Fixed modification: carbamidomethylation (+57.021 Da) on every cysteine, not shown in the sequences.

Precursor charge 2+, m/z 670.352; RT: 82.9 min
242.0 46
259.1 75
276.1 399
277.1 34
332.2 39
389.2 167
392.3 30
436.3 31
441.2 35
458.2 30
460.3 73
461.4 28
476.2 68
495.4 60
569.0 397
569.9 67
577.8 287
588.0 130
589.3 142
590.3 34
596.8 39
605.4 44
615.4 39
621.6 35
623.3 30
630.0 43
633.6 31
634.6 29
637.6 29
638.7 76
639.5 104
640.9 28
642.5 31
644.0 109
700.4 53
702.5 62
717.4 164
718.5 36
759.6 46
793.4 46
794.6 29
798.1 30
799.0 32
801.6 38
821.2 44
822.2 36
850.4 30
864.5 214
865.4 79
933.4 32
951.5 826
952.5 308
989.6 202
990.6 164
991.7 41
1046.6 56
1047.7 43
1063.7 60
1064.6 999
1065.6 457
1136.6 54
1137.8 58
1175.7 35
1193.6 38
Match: FQLSFQEALEK - 99%
Modified residues: none
Formula: C62H94N14O19
Calculated mass: 1338.6820 Da
Matched intensity: 61%
Bond coverage: 8 of 10
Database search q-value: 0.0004
Interpreted peaks: y_4 460.3 | y_5 589.3 | y_6 717.4 | y_7 864.5 | y_8 951.5 | y_9 1064.6 | y_10(2+) 596.8 | b_4 476.2 | b_5 623.3 | b_10 1193.6 | y_6-17 700.4 | y_10-18(2+) 588.0 | b_4-18 458.2 | b_5-18 605.4 | b_2 or y_2 276.1 | y_3 or b_3 389.2 | y_4 M+1 461.4 | y_5 M+1 590.3 | y_6 M+1 718.5 | y_7 M+1 865.4 | y_8 M+1 952.5 | y_9 M+1 1065.6

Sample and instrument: The study covers Mesomycoplasma hyopneumoniae 232 and Mycoplasma feriruminatoris. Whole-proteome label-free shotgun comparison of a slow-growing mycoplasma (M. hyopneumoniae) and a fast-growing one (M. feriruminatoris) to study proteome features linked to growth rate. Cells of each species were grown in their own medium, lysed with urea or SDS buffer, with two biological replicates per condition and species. Conditions of this sample: strain: 232; material: cells; medium: Hayflick medium without glucose with 0.5% sodium pyruvate; time: 48 h growth. Protein cleavage by trypsin. Fragmentation: CID; instrument: LTQ Orbitrap Velos. The fragment scans are low resolution (about ±0.5 m/z).